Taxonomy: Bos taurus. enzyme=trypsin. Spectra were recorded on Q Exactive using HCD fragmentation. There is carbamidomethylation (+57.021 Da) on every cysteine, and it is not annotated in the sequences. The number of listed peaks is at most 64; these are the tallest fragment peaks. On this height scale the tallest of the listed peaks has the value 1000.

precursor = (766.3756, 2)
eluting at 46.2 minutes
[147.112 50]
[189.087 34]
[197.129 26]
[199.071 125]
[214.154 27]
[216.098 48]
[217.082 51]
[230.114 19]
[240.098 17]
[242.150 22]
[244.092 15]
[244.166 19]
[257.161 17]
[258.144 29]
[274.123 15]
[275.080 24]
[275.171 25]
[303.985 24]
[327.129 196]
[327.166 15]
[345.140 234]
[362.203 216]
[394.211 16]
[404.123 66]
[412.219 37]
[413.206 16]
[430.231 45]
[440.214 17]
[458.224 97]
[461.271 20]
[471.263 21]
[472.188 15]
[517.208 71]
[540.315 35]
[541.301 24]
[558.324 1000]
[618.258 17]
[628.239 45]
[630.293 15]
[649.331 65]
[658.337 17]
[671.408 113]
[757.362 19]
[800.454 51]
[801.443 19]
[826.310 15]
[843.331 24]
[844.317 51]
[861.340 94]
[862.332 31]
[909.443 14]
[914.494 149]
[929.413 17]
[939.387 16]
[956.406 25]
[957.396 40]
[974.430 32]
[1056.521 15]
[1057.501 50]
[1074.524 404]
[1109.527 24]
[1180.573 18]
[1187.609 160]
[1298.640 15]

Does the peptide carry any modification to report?
No.

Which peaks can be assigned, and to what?
147.11: y1, 275.17: y2, 362.20: y3, 461.27: y4, 558.32: y5, 671.41: y6, 800.45: y7, 914.49: y8, 1074.52: y9, 1187.61: y10, 658.34: y11++, 217.08: b2, 345.14: b3, 458.22: b4, 618.26: b5, 861.34: b7, 974.43: b8, 257.16: y2-H2O, 258.14: y2-NH3, 540.32: y5-H2O, 541.30: y5-NH3, 1056.52: y9-H2O, 1057.50: y9-NH3, 1298.64: y11-NH3, 649.33: y11-H2O++, 199.07: b2-H2O, 327.13: b3-H2O, 440.21: b4-H2O, 843.33: b7-H2O, 844.32: b7-NH3, 956.41: b8-H2O, 957.40: b8-NH3, 189.09: a2, 430.23: a4, 757.36: precursor-H2O++, 197.13: PV internal, 214.15: QI-CO internal, 216.10: SQ internal, 230.11: TQ internal, 242.15: QI internal, 244.09: NE internal, 274.12: IC internal, 275.08: CN internal, 404.12: CNE internal, 412.22: PVSQ internal, 517.21: ICNE internal

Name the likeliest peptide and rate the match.
#1 DTQICNEIPVSQK (99%)